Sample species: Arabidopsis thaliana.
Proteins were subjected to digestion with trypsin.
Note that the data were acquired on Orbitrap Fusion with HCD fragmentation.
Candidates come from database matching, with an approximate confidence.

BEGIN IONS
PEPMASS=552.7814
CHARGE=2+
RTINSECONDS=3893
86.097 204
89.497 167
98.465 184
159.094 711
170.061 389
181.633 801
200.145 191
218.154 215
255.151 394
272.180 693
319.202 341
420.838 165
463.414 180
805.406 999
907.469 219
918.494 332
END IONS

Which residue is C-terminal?
Lysine, written K.

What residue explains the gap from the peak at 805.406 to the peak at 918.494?
The residue mass of leucine or isoleucine (L/I) is 113.084, which matches the gap of 113.088.

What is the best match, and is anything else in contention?
WLDEELTAK
Confidence: secure
Other possibilities: none

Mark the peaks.
805.406 (y7), 159.094 (imm. W), 272.180 (a2), 319.202 (y3), 918.494 (y8), 218.154 (y2), 86.097 (imm. L/I)

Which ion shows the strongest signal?
m/z 805.406: y7, the last 7 residues (DEELTAK), charge 1+.

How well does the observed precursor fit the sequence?
The m/z should be 552.7822 in theory, so the error is -1.5 ppm.

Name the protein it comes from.
Nuclear-pore anchor (NUA, A4GSN8), residues 196 to 204; number of other genes with the same peptide: 2.